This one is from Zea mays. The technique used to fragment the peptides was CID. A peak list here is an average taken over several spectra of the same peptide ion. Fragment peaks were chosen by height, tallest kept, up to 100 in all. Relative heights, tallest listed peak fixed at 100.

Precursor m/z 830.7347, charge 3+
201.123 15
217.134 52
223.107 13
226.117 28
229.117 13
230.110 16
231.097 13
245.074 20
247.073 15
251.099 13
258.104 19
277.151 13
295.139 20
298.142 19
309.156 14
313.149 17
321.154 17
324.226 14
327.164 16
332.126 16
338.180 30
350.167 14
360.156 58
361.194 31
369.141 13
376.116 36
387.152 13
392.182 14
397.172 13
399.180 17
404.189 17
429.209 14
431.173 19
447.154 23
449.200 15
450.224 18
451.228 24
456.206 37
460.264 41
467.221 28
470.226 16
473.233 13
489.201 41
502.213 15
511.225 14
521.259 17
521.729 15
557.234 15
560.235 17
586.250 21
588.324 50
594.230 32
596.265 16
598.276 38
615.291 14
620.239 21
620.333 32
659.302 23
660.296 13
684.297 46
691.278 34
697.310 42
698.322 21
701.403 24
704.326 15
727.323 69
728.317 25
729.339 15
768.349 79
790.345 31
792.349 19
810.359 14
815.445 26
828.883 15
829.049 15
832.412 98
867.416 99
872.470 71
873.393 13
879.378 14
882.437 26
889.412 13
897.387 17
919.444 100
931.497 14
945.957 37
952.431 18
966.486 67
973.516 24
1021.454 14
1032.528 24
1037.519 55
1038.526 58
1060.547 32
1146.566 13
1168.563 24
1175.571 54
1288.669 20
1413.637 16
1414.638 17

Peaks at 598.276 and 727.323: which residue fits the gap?
Peak-to-peak difference 129.047; matches glutamate (E), residue mass 129.043.

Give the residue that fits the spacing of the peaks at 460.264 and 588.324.
A difference of 128.060 is observed; it matches glutamine (Q), residue mass 128.059.

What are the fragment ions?
mz,ion
361.194,y2
460.264,y3
588.324,y4
701.403,y5
815.445,y6
872.470,y7
973.516,y8
1060.547,y9
1175.571,y10
1288.669,y11
882.437,y15^2+
598.276,b6
727.323,b7
952.431,b9
451.228,b5-H2O
1021.454,b10-H2O
295.139,PQS-H2O internal
309.156,PTQ-H2O internal
313.149,PQS internal
327.164,PTQ internal
360.156,STGN internal
369.141,QEE-H2O internal
387.152,QEE internal
392.182,YID internal
456.206,PTQE internal
704.326,PQSYID internal
728.317,b7 isotope

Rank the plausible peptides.
1. AAPTQEEPQSYIDSTGNLQVWR | 99%

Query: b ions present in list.
b6, b7 and b9.

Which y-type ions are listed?
y2, y3, y4, y5, y6, y7, y8, y9, y10, y11 and y15.

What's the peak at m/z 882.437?
Identity of m/z 882.437: y15^2+ - the last 15 residues (PQSYIDSTGNLQVWR), charge 2+.